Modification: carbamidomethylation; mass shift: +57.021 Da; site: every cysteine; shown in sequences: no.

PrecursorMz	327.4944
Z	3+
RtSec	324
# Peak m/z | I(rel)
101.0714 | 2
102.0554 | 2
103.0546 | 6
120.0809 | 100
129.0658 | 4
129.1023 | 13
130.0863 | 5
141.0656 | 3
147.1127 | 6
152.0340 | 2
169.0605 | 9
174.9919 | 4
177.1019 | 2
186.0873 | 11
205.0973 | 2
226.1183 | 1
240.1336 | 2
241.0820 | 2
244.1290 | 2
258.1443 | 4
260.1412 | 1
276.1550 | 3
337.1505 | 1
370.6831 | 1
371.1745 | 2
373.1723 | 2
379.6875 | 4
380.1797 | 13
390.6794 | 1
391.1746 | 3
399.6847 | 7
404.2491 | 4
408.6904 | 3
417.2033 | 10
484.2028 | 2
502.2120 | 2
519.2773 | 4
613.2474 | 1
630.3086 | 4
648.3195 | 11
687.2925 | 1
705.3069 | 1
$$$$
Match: FGQEDKEK
Confidence in the match: 99%
Mods: none
Molecular formula: C42H65N11O16
Monoisotopic mass: 979.4611 Da
Species: Marchantia polymorpha
Observed mass: 979.461 Da
Peak annotations: y_1 147.1127, y_2 276.1550, y_3 404.2491, y_4 519.2773, y_4^2 260.1412, y_5 648.3195, y_7^2 417.2033, b_2 205.0973, y_1-18 129.1023, y_1-17 130.0863, y_2-18 258.1443, y_5-18 630.3086, y_6-18^2 379.6875, y_6-17^2 380.1797, y_7-17^2 408.6904, a_2 177.1019, GQ internal 186.0873, DK internal 244.1290, EDK internal 373.1723, EDKE internal 502.2120, Q immonium 101.0714, E immonium 102.0554, F immonium 120.0809

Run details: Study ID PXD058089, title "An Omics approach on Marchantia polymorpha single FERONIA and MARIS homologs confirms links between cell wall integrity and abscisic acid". Organism: Marchantia polymorpha. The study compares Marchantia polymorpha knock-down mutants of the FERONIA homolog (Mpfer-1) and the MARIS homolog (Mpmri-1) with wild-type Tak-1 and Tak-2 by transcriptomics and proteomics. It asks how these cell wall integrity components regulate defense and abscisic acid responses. Experimental condition: run type: fraction series; material: thallus with rhizoids; pooled conditions: Tak-1, Tak-2, Mpfer-1, Mpmri-1; extract: strong cation exchange fractionation; fraction: SCX fraction 7. Digestion enzyme: trypsin. Measured on Q Exactive Plus (HCD).